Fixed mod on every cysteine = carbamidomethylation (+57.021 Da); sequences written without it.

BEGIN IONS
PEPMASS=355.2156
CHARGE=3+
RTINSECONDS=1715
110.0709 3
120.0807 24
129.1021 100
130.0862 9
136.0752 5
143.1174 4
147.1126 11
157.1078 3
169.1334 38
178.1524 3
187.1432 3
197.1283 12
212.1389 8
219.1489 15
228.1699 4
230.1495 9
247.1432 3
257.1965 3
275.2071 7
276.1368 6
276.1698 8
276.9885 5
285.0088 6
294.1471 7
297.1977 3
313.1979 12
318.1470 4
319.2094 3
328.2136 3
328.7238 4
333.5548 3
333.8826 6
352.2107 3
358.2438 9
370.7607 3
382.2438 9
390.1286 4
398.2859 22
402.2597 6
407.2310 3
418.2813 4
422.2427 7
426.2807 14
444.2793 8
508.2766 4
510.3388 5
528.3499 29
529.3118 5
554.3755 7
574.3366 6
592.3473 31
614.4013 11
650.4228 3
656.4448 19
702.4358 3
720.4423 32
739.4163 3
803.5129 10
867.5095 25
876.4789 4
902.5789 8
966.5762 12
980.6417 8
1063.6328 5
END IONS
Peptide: PVFKGIM[Oxidation]KK
Est. probability: 99%
Calculated mass: 1062.6260 Da
Bonds covered: 8 of 8
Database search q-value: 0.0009
Protein: ATP-dependent RNA helicase DDX54 (DDX54, Q8TDD1)
Location: 106-114
Taxon: Homo sapiens
Stretches of unproven order: none
Annotated peaks: 129.10 y1-H2O, 169.13 a2, 720.44 y6, 592.35 y5, 528.35 y5-CH4SO, 867.51 y7, 120.08 Imm-F, 656.44 y6-CH4SO, 966.58 y8, 197.13 b2, 147.11 y1, 803.51 y7-CH4SO, 358.24 y3-CH4SO, 130.09 y1-NH3, 902.58 y8-CH4SO, 275.21 y2, 422.24 y3, 333.88 precursor-CH4SO+++, 1063.63 precursor, 529.31 b5, 318.15 int(GIM[Oxidation]), 257.20 y2-H2O, 352.21 y6-NH3++

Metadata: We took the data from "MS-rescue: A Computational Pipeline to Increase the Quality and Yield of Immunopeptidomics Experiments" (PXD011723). Species of origin: Homo sapiens. Recorded for this sample: strain: Jurkat; material: cells; health: T-cell acute lymphoblastic leukemia; treatment: lysis with sodium deoxycholate; dose: 0.25% (w/v); extract: HLA class I immunoprecipitation (W6/32); fraction: pooled even fractions. No digest: the peptides were measured without adding a protease. Spectra were acquired on Orbitrap Fusion Lumos.